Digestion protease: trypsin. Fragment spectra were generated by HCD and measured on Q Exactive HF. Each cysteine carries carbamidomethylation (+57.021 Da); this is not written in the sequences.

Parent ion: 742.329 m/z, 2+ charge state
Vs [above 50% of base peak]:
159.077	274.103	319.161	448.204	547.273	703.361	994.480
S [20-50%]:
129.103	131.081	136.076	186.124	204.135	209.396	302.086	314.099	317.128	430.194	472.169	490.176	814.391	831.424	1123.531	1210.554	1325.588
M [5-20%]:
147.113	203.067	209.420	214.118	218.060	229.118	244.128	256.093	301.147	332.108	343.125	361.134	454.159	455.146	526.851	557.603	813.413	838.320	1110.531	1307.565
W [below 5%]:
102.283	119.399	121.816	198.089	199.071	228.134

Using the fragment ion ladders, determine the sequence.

The precursor's neutral mass is 1482.643 Da, given m/z 742.329 and charge 2+.

y series read C-terminus first; origin at water plus a proton (19.018):
y1 147.113: +128.095 = K
y2 204.135: +57.022 = G
y3 319.161: +115.026 = a gap consistent with D
y4 448.204: +129.043 = E
y5 547.273: +99.069 = V
y 703.361: +156.088 = tentatively R, or G + V, order unknown
y 831.424: +128.063 = Q
y 994.480: +163.056 = Y
y 1123.531: +129.051 = E
y 1210.554: +87.023 = S
y 1325.588: +115.034 = D
From the final y ion to the whole peptide (MH+): 158.06 = tentatively A + S, or G + T, order unknown

From a start of one proton (1.007), the b ions read from the N-terminal end:
b2 159.077: +158.070 = tentatively A + S, or G + T, order unknown
b3 274.103: +115.026 = D
b4 361.134: +87.031 = S
b5 490.176: +129.042 = E
b 838.320: +348.144 = an unread stretch

Joining the ladders at b 838.320 and y 703.361: 57.02 = G
Joining the ladders at b 838.320 and y 547.273: 99.06 = V

Result: [158.070]DSEYQGVVE[115.026]GK, incomplete where a mass is shown.

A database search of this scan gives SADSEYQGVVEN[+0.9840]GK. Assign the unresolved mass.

The gap of 158.070 is SA, calculated 158.069.
The gap of 115.026 is N[+0.9840], calculated 115.027.
The peptide's calculated mass is 1482.647 Da.

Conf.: 0.99
Matched peaks: 147.113 (y1+) | 204.135 (y2+) | 319.161 (y3+) | 448.204 (y4+) | 547.273 (y5+) | 703.361 (y7+) | 831.424 (y8+) | 994.480 (y9+) | 1123.531 (y10+) | 1210.554 (y11+) | 1325.588 (y12+) | 159.077 (b2+) | 274.103 (b3+) | 361.134 (b4+) | 490.176 (b5+) | 838.320 (b8+) | 129.103 (y1-H2O+) | 186.124 (y2-H2O+) | 430.194 (y4-H2O+) | 813.413 (y8-H2O+) | 814.391 (y8-NH3+) | 1307.565 (y12-H2O+) | 256.093 (b3-H2O+) | 343.125 (b4-H2O+) | 472.169 (b5-H2O+) | 131.081 (a2+) | 203.067 (int. DS) | 229.118 (int. VE) | 314.099 (int. DSE-H2O) | 332.108 (int. DSE) | 136.076 (immonium Y)